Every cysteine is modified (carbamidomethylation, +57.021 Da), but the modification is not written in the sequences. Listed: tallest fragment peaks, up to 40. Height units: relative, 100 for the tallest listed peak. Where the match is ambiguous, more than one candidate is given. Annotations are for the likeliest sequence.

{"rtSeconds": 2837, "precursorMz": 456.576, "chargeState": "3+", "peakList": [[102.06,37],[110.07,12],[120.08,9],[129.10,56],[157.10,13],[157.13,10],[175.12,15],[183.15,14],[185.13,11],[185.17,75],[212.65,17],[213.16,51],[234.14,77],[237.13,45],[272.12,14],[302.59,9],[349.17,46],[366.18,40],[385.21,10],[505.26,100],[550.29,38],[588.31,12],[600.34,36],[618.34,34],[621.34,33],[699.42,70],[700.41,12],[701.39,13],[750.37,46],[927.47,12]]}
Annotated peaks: 234.14 [y2+ +SK], 349.17 [y3+ +D], 505.26 [y5+ +GV], 618.34 [y6+ +L], 237.13 [b2+ +VH], 366.18 [b3+ +E], 550.29 [b5+ +IA], 621.34 [b6+ +A], 750.37 [b7+ +E], 129.10 [y1-H2O+], 157.10 [int(GV)], 157.13 [int(IA-CO)], 185.13 [int(IA)], 272.12 [int(AAE)], 385.21 [int(EIAA)], 102.06 [E immonium], 110.07 [H immonium]
Candidates:
  VHEIAAELGVDSK - 0.99
Modifications: none | Elemental formula: C59H98N16O21 | Monoisotopic mass: 1366.7092 Da | Explained intensity: 64% | Precursor neutral mass: 1366.706 Da | Stretches of unproven order: V1-H2, I4-A5, G9-V10, S12-K13

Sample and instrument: Biological source: Microbacterium sp. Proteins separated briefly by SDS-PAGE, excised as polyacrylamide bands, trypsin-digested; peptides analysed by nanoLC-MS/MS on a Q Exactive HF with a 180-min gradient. The sample: strain: Viu2A. Proteins were proteolysed with trypsin. The mass spectrometer used for acquisition was Q Exactive HF.